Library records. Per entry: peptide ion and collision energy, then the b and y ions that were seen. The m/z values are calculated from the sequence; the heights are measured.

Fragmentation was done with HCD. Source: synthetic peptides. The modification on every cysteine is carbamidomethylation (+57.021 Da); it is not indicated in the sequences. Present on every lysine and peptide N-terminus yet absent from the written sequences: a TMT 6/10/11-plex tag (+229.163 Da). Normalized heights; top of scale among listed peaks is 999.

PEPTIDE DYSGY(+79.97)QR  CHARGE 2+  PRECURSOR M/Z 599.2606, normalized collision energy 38
175.119 : 909 [y1+]
303.178 : 80 [y2+]
345.197 : 909 [b1+]
508.260 : 300 [b2+]
546.207 : 60 [y3+]
595.292 : 330 [b3+]
603.229 : 140 [y4+]
652.314 : 829 [b4+]
690.261 : 320 [y5+]
853.324 : 999 [y6+]
895.344 : 470 [b5+]
1023.402 : 370 [b6+]

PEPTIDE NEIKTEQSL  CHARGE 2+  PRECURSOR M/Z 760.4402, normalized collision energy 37
132.102 : 30 [y1+]
219.134 : 40 [y2+]
344.213 : 330 [b1+]
347.193 : 20 [y3+]
472.302 : 310 [b4++]
473.256 : 729 [b2+]
522.826 : 200 [b5++]
586.340 : 410 [b3+]
587.348 : 999 [b6++]
651.377 : 889 [b7++]
694.893 : 480 [b8++]
934.541 : 320 [y6+]
943.598 : 60 [b4+]
1044.645 : 30 [b5+]
1047.625 : 190 [y7+]
1173.688 : 40 [b6+]
1176.667 : 130 [y8+]

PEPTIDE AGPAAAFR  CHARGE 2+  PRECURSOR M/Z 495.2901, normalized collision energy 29
175.119 : 679 [y1+]
301.207 : 300 [b1+]
322.187 : 40 [y2+]
358.229 : 160 [b2+]
526.319 : 230 [b4+]
597.356 : 490 [b5+]
632.352 : 150 [y6+]
668.393 : 999 [b6+]
689.373 : 400 [y7+]
815.461 : 519 [b7+]

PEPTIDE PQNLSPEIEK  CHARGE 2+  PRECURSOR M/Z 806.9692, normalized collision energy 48
327.223 : 50 [b1+]
376.276 : 589 [y1+]
455.282 : 719 [b2+]
505.318 : 270 [y2+]
569.324 : 999 [b3+]
618.402 : 160 [y3+]
682.409 : 260 [b4+]
747.445 : 40 [y4+]
769.441 : 110 [b5+]
844.498 : 150 [y5+]
931.530 : 30 [y6+]
995.536 : 50 [b7+]

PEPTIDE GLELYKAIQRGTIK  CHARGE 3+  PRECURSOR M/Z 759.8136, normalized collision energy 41
287.192 : 340 [b1+]
376.276 : 999 [y1+]
400.276 : 260 [b2+]
466.298 : 40 [y6++]
489.360 : 180 [y2+]
529.318 : 500 [b3+]
558.359 : 40 [y8++]
581.865 : 120 [b6++]
617.384 : 160 [b7++]
642.402 : 220 [b4+]
647.429 : 250 [y4+]
673.926 : 110 [b8++]
736.987 : 40 [y9++]
737.955 : 80 [b9++]
805.466 : 110 [b5+]
816.006 : 60 [b10++]
818.519 : 90 [y10++]
875.061 : 90 [y11++]
895.040 : 80 [b12++]
931.589 : 70 [y6+]
939.582 : 50 [y12++]
951.582 : 40 [b13++]
1044.673 : 50 [y7+]
1115.710 : 60 [y8+]

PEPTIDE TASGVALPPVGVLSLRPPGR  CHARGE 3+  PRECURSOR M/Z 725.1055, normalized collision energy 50
175.119 : 160 [y1+]
232.140 : 20 [y2+]
329.193 : 50 [y3+]
331.218 : 210 [b1+]
402.255 : 190 [b2+]
426.246 : 310 [y4+]
489.287 : 230 [b3+]
526.322 : 10 [y10++]
546.308 : 999 [b4+]
624.383 : 40 [y12++]
645.377 : 849 [b5+]
672.909 : 20 [y13++]
716.414 : 629 [b6+]
782.463 : 10 [y7+]
829.498 : 100 [b7+]
874.535 : 30 [b16++]
895.547 : 90 [y8+]
994.616 : 50 [y9+]
1051.637 : 20 [y10+]
1247.758 : 10 [y12+]

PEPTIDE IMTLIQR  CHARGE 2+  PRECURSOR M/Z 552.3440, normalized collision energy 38
175.119 : 969 [y1+]
303.178 : 100 [y2+]
343.254 : 400 [b1+]
381.221 : 10 [y6++]
416.262 : 60 [y3+]
474.295 : 220 [b2+]
529.346 : 100 [y4+]
575.342 : 569 [b3+]
630.393 : 160 [y5+]
688.427 : 999 [b4+]
761.434 : 509 [y6+]
801.511 : 420 [b5+]
929.569 : 140 [b6+]

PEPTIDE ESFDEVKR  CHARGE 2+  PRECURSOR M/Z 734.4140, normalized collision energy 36
175.119 : 919 [y1+]
359.213 : 569 [b1+]
380.748 : 470 [y4++]
446.245 : 220 [b2+]
511.795 : 60 [y6++]
532.377 : 70 [y2+]
555.311 : 500 [y7++]
593.313 : 70 [b3+]
631.445 : 330 [y3+]
647.358 : 390 [b7++]
708.340 : 999 [b4+]
760.488 : 979 [y4+]
837.383 : 350 [b5+]
875.515 : 170 [y5+]
936.451 : 170 [b6+]
1022.583 : 150 [y6+]
1109.615 : 599 [y7+]

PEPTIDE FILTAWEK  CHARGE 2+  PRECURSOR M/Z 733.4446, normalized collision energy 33
376.276 : 709 [y1+]
377.239 : 999 [b1+]
490.323 : 989 [b2+]
505.318 : 420 [y2+]
603.407 : 839 [b3+]
691.398 : 699 [y3+]
704.454 : 609 [b4+]
762.435 : 669 [y4+]
775.492 : 529 [b5+]
863.482 : 849 [y5+]
961.571 : 160 [b6+]
976.567 : 709 [y6+]
1089.651 : 430 [y7+]
1090.613 : 370 [b7+]

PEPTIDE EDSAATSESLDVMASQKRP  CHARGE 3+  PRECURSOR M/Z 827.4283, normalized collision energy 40
116.071 : 70 [y1+]
272.172 : 120 [y2+]
359.213 : 360 [b1+]
458.282 : 110 [y6++]
474.240 : 999 [b2+]
523.803 : 90 [y7++]
561.272 : 360 [b3+]
573.337 : 829 [y8++]
630.850 : 140 [y9++]
632.309 : 719 [b4+]
687.392 : 180 [y10++]
703.346 : 819 [b5+]
730.908 : 150 [y11++]
795.430 : 110 [y12++]
804.394 : 400 [b6+]
838.946 : 90 [y13++]
844.520 : 230 [y5+]
891.426 : 290 [b7+]
915.557 : 310 [y6+]
1004.023 : 170 [y17++]
1020.468 : 250 [b8+]
1046.598 : 350 [y7+]
1107.500 : 140 [b9+]
1145.666 : 210 [y8+]
1260.693 : 200 [y9+]
1335.611 : 350 [b11+]